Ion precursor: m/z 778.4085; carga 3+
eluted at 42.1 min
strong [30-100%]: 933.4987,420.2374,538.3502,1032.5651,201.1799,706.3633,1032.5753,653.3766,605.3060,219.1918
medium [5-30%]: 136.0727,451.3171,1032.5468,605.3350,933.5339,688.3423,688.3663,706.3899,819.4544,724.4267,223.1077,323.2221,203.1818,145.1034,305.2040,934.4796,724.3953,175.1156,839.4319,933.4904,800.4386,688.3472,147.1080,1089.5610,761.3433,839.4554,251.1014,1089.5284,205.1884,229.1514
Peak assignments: 451.3171 y1; 538.3502 y2; 653.3766 y3; 724.4267 y4; 839.4319 y5; 1089.5284 y7; 420.2374 b1; 706.3633 b4; 819.4544 b5; 933.4904 b6; 1032.5651 b7; 706.3899 y4-H2O; 688.3472 b4-H2O
Peptide call: (+304.21)-N(+0.98)GQTLNVLVSYDAN(+0.98)SK(+304.21) (99%)
Mods: an iTRAQ 8-plex tag on the N-terminus, deamidation on N1, deamidation on N14 and an iTRAQ 8-plex tag on K16
Elemental formula: C87[13C]14H165N25[15N]2O35
Calculated monoisotopic mass: 2332.2372 Da
Precursor mass error: -14.3 ppm
Cleavages seen: 11 of 15
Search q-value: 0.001
Precursor neutral mass: 2332.204 Da
Order taken from the database: G2-T4, L8-V9, S10-Y11

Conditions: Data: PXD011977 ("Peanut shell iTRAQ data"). The sample was taken from Arachis hypogaea. Sample details: run type: fraction series; material: shell; extract: high-pH reversed-phase peptide fraction; itraq channels: mixed treatment conditions. Proteins were digested with trypsin. Note that the instrument was TripleTOF 5600.